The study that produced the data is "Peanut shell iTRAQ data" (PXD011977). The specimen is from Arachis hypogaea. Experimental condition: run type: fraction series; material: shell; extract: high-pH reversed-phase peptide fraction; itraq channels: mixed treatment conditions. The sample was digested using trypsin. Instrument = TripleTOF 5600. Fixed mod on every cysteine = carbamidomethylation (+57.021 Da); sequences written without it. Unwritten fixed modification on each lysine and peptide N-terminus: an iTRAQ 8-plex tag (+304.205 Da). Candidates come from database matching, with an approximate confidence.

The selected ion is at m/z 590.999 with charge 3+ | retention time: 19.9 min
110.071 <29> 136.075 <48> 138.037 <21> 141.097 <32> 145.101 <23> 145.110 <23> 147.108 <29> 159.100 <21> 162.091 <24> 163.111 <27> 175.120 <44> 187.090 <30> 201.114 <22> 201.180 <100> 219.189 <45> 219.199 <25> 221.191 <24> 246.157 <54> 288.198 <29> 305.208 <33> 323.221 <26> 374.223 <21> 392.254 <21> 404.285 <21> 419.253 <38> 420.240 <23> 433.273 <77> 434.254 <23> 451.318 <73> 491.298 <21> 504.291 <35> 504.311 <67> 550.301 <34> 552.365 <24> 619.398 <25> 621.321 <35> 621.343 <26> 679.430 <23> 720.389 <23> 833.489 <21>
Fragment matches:
451.32  y1
679.43  y3
433.27  b1
504.31  b2
Likeliest peptide: QALTDQMDLK
Confidence in the match: 90%
Alternatives: none found
Calculated monoisotopic mass: 1769.9807 Da
Share of listed intensity explained: 18%
Cleavages seen: 4 of 9
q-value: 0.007
Precursor neutral mass: 1769.975 Da
Residues whose order the peaks leave open: L3-M7, D8-L9